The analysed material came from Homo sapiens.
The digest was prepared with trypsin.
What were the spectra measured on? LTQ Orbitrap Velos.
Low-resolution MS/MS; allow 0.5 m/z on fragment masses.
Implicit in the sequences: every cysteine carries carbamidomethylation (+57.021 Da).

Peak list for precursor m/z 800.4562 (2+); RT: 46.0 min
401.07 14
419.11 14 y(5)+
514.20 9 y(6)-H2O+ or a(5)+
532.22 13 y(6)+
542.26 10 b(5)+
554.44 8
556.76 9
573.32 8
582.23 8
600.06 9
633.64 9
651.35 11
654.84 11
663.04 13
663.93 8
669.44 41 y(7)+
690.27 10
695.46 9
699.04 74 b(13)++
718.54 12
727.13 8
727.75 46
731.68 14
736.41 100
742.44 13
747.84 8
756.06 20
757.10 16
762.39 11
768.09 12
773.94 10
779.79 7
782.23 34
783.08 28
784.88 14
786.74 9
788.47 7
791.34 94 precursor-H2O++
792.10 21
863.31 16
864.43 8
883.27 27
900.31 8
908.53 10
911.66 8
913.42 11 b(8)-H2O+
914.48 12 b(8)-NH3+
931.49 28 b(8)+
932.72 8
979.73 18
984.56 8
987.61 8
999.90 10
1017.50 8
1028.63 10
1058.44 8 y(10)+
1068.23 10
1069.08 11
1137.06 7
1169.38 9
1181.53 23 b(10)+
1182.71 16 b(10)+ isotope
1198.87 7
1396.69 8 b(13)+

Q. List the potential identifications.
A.
* GSLRKFLEHLSGAGK: 98%

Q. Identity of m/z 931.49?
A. The ion b(8)+ accounts for m/z 931.49: the first 8 residues (GSLRKFLE), charge 1+.

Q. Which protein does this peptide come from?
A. ATP-dependent 6-phosphofructokinase, platelet type (PFKP, Q01813), residues 11 to 25.

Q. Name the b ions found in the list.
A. b5, b8, b10 and b13.